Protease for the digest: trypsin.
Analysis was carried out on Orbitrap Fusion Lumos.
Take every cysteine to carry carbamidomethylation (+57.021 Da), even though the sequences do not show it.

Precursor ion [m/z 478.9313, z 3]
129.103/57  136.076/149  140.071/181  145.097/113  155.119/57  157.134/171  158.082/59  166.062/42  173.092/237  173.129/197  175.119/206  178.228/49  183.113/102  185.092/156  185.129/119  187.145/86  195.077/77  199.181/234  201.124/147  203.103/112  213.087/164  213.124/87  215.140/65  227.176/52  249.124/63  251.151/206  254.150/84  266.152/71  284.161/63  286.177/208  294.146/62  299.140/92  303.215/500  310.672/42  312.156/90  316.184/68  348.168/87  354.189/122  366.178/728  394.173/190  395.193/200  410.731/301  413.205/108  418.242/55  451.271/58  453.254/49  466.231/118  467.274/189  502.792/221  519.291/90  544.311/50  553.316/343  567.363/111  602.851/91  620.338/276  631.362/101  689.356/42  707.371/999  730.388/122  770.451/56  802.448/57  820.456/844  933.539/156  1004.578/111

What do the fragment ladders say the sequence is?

The neutral mass of the precursor (m/z 478.9313, 3+) is 1433.772 Da.

y series, C-terminal residue first, counted from water plus a proton (19.018):
y1 175.119: +156.101 = R
y2 303.215: +128.096 = K
y3 418.242: +115.027 = D
y4 519.291: +101.049 = T
y5 620.338: +101.047 = T
y6 707.371: +87.033 = S
y7 820.456: +113.085 = L/I
y8 933.539: +113.083 = L/I
y9 1004.578: +71.039 = A
From the final y ion to the full peptide (MH+): 430.20 = residues not identified by this step

Reading, N- to C-terminus: [430.20 Da]ALLSTTDKR (unresolved stretches are given as masses). L is written for L/I.

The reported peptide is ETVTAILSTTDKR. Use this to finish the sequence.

Gap 430.20 -> ETVT (430.206)
Total: 1433.773 Da calculated, 1433.772 Da from the precursor.

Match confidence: very high, 99%
Explained peaks: y1+ +R 175.12, y2+ +K 303.22, y3+ +D 418.24, y4+ +T 519.29, y5+ +T 620.34, y5++ 310.67, y6+ +S 707.37, y6++ 354.19, y7+ +L 820.46, y7++ 410.73, y8+ +I 933.54, y8++ 467.27, y9+ +A 1004.58, y9++ 502.79, y10++ +T 553.32, y11++ +V 602.85, y6-H2O+ 689.36, y7-H2O+ 802.45, y10-H2O++ 544.31, b2-H2O+ 213.09, b3-H2O+ 312.16, b4-H2O+ 413.21, a2+ 203.10, int(TA-CO) 145.10, int(AI-CO) 157.13, int(TA) 173.09, int(TV-CO) 173.13, int(TV-H2O) 183.11, int(AI) 185.13, int(IL-CO) 199.18, int(TV) 201.12, int(IL) 227.18, int(TAI) 286.18